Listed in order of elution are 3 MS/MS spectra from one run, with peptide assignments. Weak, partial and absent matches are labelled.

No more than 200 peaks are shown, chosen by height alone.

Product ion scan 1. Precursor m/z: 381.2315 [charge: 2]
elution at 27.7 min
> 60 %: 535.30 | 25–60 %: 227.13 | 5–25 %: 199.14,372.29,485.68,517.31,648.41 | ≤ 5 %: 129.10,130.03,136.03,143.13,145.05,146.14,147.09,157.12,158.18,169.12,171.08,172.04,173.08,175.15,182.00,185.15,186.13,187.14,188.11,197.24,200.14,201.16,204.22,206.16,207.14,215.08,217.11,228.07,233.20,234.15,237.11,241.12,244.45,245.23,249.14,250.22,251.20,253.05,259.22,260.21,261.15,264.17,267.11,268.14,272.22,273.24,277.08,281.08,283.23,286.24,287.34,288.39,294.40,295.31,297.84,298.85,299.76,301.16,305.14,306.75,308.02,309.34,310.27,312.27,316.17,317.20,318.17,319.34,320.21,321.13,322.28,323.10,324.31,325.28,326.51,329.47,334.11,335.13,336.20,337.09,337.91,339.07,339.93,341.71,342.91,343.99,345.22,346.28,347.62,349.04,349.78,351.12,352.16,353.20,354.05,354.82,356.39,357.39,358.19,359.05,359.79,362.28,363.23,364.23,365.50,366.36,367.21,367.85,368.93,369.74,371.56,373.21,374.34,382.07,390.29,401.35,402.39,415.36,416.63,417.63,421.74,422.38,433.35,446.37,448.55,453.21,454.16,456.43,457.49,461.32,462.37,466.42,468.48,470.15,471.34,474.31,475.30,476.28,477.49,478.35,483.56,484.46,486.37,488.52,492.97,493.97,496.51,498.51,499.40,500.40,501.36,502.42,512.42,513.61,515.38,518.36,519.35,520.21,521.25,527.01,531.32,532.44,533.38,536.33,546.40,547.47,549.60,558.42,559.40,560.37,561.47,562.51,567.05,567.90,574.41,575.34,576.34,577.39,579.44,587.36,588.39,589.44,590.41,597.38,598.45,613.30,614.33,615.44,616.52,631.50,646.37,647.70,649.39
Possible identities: {"ILYAPGK": 0.85}
Bonds covered: 2 of 6; Precursor neutral mass: 760.448 Da
Ion assignments: 535.30: y5; 648.41: y6 +L; 227.13: b2 +IL; 517.31: y5-H2O; 199.14: a2; 362.28: a3; 518.36: y5-H2O 13C; 536.33: y5 13C; 649.39: y6 13C

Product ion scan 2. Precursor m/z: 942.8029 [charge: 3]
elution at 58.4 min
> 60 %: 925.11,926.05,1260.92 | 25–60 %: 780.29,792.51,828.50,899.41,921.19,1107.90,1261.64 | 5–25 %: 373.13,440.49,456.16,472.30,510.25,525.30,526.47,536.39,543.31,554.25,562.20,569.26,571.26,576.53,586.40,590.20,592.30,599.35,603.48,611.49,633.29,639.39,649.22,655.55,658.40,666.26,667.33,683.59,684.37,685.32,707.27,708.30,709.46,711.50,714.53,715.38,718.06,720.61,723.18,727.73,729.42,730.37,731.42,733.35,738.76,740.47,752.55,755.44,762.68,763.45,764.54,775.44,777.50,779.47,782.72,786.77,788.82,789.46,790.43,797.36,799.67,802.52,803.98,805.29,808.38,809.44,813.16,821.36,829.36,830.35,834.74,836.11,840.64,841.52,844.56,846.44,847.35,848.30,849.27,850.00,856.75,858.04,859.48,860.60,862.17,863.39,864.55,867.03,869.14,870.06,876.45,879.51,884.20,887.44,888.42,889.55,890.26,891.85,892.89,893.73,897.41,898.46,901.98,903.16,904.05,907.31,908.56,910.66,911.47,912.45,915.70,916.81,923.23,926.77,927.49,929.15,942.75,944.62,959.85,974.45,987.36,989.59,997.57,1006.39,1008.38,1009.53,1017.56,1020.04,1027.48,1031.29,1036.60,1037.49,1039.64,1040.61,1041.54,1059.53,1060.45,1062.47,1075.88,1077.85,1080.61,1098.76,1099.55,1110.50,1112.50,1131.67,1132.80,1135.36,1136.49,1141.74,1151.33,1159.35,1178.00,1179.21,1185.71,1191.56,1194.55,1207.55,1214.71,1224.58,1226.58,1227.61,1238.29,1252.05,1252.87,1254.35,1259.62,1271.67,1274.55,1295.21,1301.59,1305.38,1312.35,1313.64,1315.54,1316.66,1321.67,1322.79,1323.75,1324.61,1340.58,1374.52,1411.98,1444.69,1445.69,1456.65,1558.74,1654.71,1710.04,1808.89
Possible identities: no confident match
Precursor neutral mass: 2825.387 Da

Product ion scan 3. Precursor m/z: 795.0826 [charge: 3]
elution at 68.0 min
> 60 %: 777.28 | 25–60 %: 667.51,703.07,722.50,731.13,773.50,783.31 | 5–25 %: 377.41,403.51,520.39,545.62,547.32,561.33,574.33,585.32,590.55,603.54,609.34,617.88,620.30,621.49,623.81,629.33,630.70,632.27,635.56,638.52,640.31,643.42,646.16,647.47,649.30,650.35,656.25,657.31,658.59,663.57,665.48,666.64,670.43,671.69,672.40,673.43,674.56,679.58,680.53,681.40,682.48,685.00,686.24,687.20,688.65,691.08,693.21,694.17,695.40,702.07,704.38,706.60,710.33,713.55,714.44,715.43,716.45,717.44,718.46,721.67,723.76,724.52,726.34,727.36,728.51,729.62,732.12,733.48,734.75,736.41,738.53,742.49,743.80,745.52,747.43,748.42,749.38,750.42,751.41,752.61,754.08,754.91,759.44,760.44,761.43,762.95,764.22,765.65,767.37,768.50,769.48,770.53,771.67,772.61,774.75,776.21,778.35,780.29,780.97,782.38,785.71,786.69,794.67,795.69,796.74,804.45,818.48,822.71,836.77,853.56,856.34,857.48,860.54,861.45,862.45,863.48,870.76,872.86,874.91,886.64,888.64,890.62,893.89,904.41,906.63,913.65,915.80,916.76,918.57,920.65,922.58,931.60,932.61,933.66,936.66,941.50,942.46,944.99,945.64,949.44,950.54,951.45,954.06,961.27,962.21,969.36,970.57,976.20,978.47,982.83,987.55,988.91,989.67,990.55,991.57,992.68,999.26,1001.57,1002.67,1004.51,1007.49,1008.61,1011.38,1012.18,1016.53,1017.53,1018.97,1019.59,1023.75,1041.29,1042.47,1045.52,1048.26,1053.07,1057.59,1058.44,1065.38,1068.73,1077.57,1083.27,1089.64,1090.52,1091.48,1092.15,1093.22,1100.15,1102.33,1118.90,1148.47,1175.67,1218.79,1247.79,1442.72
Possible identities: no peptide assigned
Precursor neutral mass: 2382.226 Da

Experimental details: The digest was prepared with trypsin. Instrument used: LTQ Orbitrap Velos. Fragmentation used: CID. Fragments were measured at unit resolution, so match them within 0.5 m/z.